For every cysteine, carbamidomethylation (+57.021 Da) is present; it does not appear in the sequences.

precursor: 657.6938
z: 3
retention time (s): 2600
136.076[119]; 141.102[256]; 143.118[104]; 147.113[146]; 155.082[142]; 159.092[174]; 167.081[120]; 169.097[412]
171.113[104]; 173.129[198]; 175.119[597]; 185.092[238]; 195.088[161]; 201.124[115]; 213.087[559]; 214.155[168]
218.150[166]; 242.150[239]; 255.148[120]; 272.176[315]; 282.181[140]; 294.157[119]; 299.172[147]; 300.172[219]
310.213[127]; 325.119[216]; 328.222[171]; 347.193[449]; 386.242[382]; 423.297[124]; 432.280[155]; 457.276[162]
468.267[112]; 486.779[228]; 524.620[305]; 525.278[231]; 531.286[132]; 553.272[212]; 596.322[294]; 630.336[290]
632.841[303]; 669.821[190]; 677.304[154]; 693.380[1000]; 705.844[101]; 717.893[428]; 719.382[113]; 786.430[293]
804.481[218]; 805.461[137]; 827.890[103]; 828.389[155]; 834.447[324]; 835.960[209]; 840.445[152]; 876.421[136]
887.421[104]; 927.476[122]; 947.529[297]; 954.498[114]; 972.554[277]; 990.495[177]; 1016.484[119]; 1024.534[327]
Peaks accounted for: a2 173.129, y1 175.119, b2 201.124, PAL internal 282.181, HGV internal 294.157, y7++ 347.193, y4 468.267, a5 525.278, b5 553.272, y6 596.322, y7 693.380, b8 834.447, y8 840.445, y9 927.476, b9 947.529, y10 1024.534
Candidate: TVNTHPALLPSFPGAHGVR [very strong, 99%]
Mods: none
Elemental formula: C89H139N27O24
Theoretical neutral mass: 1970.0486 Da
Share of listed intensity explained: 33%
Observed mass: 1970.060 Da

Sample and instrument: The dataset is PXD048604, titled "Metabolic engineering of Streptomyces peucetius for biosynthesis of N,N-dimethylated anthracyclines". The sample derives from Streptomyces peucetius subsp. caesius. The enzyme used for digestion was trypsin. For these measurements the instrument was Q Exactive HF and fragmentation was done by HCD.